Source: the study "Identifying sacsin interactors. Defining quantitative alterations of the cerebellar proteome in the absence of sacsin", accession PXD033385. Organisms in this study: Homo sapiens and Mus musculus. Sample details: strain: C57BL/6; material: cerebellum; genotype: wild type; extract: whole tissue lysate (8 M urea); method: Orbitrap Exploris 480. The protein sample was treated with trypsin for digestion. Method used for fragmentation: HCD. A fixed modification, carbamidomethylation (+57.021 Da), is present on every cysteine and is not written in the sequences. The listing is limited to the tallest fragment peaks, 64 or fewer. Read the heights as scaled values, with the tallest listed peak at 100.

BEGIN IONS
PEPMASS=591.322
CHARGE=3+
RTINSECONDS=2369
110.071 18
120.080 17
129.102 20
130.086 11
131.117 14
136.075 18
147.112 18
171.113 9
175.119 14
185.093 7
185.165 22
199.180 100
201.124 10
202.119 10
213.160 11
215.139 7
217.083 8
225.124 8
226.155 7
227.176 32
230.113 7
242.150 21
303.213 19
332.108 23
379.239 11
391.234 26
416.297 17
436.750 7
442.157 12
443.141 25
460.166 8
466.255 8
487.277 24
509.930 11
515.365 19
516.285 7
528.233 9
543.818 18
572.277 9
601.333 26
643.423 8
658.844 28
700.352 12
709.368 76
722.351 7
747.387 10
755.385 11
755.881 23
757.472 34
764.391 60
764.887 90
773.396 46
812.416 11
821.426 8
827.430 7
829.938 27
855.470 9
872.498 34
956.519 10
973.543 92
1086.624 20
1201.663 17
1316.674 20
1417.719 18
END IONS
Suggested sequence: ILQTDDITDNQVLRK (99%)
PTMs: none
Calculated mass: 1770.9476 Da
Matched intensity: 78%
Bond coverage: 14 of 14
From protein: BEN domain-containing protein 6 (Bend6, Q6PFX2)
Taxon: Mus musculus
Neutral mass: 1770.944 Da
Order not shown by the fragments: none
Assignments: [(147.112, "y1"), (303.213, "y2"), (416.297, "y3"), (515.365, "y4"), (643.423, "y5"), (757.472, "y6"), (379.239, "y6++"), (872.498, "y7"), (436.750, "y7++"), (973.543, "y8"), (487.277, "y8++"), (1086.624, "y9"), (543.818, "y9++"), (1201.663, "y10"), (601.333, "y10++"), (1316.674, "y11"), (658.844, "y11++"), (1417.719, "y12"), (709.368, "y12++"), (773.396, "y13++"), (829.938, "y14++"), (227.176, "b2"), (129.102, "y1-H2O"), (130.086, "y1-NH3"), (855.470, "y7-NH3"), (956.519, "y8-NH3"), (700.352, "y12-H2O++"), (764.391, "y13-H2O++"), (764.887, "y13-NH3++"), (821.426, "y14-NH3++"), (199.180, "a2"), (185.165, "int VL-CO"), (202.119, "int QT-CO"), (213.160, "int VL"), (215.139, "int IT"), (217.083, "int TD"), (230.113, "int QT"), (242.150, "int LQ"), (332.108, "int TDD"), (460.166, "int QTDD")]